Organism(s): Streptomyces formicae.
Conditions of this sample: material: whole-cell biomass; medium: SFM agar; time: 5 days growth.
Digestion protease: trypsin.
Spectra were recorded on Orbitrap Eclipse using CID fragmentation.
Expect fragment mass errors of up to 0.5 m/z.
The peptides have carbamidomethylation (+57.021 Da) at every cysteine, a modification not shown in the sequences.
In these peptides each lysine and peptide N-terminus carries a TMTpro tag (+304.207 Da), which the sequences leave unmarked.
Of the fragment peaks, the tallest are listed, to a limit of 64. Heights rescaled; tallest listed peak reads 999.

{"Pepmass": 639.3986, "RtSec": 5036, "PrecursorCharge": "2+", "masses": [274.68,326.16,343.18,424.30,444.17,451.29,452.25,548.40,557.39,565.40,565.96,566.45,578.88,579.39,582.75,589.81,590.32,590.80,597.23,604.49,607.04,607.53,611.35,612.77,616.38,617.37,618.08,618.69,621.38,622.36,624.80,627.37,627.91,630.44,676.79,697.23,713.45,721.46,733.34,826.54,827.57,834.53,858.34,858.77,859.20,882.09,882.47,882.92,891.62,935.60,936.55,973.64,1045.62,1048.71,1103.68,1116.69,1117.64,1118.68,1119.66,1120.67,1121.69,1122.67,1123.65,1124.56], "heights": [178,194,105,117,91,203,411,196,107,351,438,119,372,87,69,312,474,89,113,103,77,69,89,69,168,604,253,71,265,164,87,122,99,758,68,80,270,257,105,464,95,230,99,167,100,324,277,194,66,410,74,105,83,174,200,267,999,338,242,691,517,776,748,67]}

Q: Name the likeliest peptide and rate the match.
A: FLGVLTPAR (prob. 0.99)

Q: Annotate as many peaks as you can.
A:
ion	m/z
y3	343.18
y4	444.17
y5	557.39
y7	713.45
y8	826.54
b1	452.25
b2	565.40
b3	622.36
b4	721.46
b5	834.53
b6	935.60
b8	1103.68
y3-NH3	326.16
a1	424.30
parent-H2O++	630.44
y8 isotope	827.57
b6 isotope	936.55

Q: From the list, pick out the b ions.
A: b1, b2, b3, b4, b5, b6 and b8.

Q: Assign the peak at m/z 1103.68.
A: The m/z 1103.68 peak is b8, meaning the first 8 residues (FLGVLTPA), charge 1+.

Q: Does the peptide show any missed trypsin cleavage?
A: None were missed.